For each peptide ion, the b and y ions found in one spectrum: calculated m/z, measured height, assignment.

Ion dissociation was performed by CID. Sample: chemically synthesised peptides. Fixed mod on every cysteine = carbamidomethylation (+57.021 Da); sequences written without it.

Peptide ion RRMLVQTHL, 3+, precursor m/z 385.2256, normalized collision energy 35
132.102/4 <y1>
269.161/3 <y2>
328.705/2 <b5++>
370.208/9 <y3>
392.734/8 <b6++>
421.234/16 <y7++>
443.258/37 <b7++>
498.267/8 <y4>
511.787/100 <b8++>
597.336/1 <y5>

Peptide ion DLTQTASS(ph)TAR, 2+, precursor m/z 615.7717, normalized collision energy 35
175.119/2 <y1>
229.118/10 <b2>
246.156/6 <y2>
301.121/1 <y5++>
330.166/13 <b3>
347.204/10 <y3>
451.192/6 <y8++>
458.225/11 <b4>
501.716/78 <y9++>
514.202/28 <y4>
558.258/100 <y10++>
559.272/28 <b5>
601.234/49 <y5>
630.309/19 <b6>
672.271/38 <y6>
717.341/10 <b7>
773.319/53 <y7>
884.340/17 <b8>
901.378/8 <y8>
985.387/2 <b9>
1002.425/12 <y9>
1056.425/4 <b10>

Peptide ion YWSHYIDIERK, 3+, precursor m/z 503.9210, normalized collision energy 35
273.174/14 <y4++>
303.214/4 <y2>
350.150/11 <b2>
387.229/2 <y6++>
425.698/1 <b6++>
432.257/7 <y3>
468.761/2 <y7++>
483.211/5 <b7++>
537.291/7 <y8++>
545.341/4 <y4>
574.241/1 <b4>
580.807/100 <y9++>
604.275/2 <b9++>
660.367/8 <y5>
673.846/25 <y10++>
682.325/4 <b10++>
737.304/1 <b5>
773.452/2 <y6>
936.515/2 <y7>
965.415/6 <b7>

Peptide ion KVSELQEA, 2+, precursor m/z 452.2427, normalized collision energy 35
219.098/25 <y2>
228.171/8 <b2>
279.168/1 <b5++>
315.203/9 <b3>
343.198/9 <b6++>
347.156/23 <y3>
407.719/100 <b7++>
444.245/81 <b4>
460.240/8 <y4>
557.329/38 <b5>
589.283/7 <y5>
676.315/11 <y6>
685.388/86 <b6>
775.383/1 <y7>
814.430/35 <b7>

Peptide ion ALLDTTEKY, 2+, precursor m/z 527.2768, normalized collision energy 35
182.081/24 <y1>
185.128/28 <b2>
298.213/14 <b3>
310.176/12 <y2>
413.239/12 <b4>
435.216/27 <y7++>
436.740/16 <b8++>
439.219/6 <y3>
491.758/6 <y8++>
514.287/11 <b5>
540.266/11 <y4>
615.335/5 <b6>
641.314/17 <y5>
744.377/21 <b7>
756.341/57 <y6>
869.425/100 <y7>
872.472/53 <b8>
982.509/1 <y8>

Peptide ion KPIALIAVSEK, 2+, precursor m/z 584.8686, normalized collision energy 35
226.155/8 <b2>
276.155/5 <y2>
339.239/8 <b3>
363.187/14 <y3>
410.276/11 <b4>
462.256/11 <y4>
520.821/65 <y10++>
523.360/16 <b5>
533.293/22 <y5>
636.444/11 <b6>
646.377/27 <y6>
707.481/8 <b7>
759.461/24 <y7>
806.550/16 <b8>
830.498/54 <y8>
893.582/5 <b9>
943.582/46 <y9>
1022.624/14 <b10>
1040.635/100 <y10>